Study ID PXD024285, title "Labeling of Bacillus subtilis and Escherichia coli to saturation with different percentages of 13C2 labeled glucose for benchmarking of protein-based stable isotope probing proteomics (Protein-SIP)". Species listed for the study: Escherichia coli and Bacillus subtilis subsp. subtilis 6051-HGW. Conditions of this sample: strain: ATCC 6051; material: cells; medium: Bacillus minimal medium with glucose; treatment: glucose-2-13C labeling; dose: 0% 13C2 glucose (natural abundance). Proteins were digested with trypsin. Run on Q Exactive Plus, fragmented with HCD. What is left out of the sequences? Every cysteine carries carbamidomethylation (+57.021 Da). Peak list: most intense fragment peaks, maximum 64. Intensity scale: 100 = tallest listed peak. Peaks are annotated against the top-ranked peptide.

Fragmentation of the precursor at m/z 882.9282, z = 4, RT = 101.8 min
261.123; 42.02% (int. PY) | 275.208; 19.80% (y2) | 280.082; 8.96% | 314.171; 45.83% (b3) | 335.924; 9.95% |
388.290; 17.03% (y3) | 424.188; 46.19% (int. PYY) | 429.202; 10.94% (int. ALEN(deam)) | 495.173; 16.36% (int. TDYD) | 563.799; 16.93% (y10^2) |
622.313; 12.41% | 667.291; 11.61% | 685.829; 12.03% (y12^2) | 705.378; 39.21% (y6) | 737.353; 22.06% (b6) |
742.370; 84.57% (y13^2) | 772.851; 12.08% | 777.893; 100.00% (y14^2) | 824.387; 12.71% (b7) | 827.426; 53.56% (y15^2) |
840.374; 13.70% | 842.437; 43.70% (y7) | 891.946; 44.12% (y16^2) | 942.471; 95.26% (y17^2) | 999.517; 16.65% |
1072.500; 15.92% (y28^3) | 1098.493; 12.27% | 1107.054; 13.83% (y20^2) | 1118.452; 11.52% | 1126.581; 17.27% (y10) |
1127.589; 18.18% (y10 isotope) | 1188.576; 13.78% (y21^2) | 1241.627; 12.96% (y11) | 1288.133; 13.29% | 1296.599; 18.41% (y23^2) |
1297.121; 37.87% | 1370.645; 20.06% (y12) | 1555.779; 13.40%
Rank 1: AELPYYSLTDYDTLTEVALEN(deam)GNIHSDDLKK
Match confidence: confident, 98%
Modified residues: deamidation on N21 | Chemical formula: C156H238N36O57 | Precursor error: +0.2 ppm | Matched intensity: 83% | Backbone bonds with an ion: 18 of 30 | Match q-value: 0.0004 | Neutral mass: 3527.684 Da | Order not shown by the fragments: A1-L3, P4-Y6, T9-D10, D12-L14, G22-I24, S26-D28